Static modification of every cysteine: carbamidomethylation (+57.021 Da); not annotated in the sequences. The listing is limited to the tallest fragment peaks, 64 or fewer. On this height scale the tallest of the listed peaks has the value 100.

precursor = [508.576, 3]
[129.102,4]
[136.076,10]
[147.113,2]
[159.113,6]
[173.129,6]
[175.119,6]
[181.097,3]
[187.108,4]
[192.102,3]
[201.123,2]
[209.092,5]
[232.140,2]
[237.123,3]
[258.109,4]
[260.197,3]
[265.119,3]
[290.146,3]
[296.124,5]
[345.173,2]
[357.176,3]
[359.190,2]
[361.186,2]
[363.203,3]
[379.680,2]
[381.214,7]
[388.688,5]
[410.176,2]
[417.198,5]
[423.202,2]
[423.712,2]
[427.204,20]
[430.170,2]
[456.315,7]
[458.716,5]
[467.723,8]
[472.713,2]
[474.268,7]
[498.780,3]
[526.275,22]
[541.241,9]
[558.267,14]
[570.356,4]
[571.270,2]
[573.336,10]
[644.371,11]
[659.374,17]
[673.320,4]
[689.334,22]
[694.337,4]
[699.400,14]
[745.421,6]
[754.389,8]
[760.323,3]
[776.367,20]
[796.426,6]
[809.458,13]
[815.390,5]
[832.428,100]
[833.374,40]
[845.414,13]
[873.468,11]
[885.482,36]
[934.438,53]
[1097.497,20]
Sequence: EPSLYTGSYVHDR (confidence 0.99)
Elemental formula: C67H98N18O23 | Share of listed intensity explained: 34% | Cleavages seen: 8 of 12 | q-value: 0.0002 | From protein: mitochondrial processing peptidase (PPAR00522_LOCUS13793, A0A7S0V6E6) | Protein positions: 280-292 | Observed mass: 1522.706 Da | Order not fixed by the main ion series: E1-Y5
Assigned peaks: y8+ = 934.44; y4+ = 526.28; y5+ = 689.33; y3+ = 427.20; y6+ = 776.37; Y immonium = 136.08; y8++ = 467.72; SL-CO internal = 173.13; y1+ = 175.12; y7++ = 417.20; y6++ = 388.69; b3-H2O+ = 296.12; y8-H2O++ = 458.72; b2-H2O+ = 209.09; b6-H2O+ = 673.32; YT-CO internal = 237.12; y2+ = 290.15; YT internal = 265.12; y6-H2O++ = 379.68; y5++ = 345.17; y3-NH3+ = 410.18; SL internal = 201.12

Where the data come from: The specimen is from Polytomella sp. SAG 198.80. Conditions of this sample: strain: SAG 198.80; material: cells; medium: HBP medium with butyrate (1 gC/L); time: exponential growth phase. Proteins were cut into peptides with trypsin. The measurements were made on Q Exactive HF.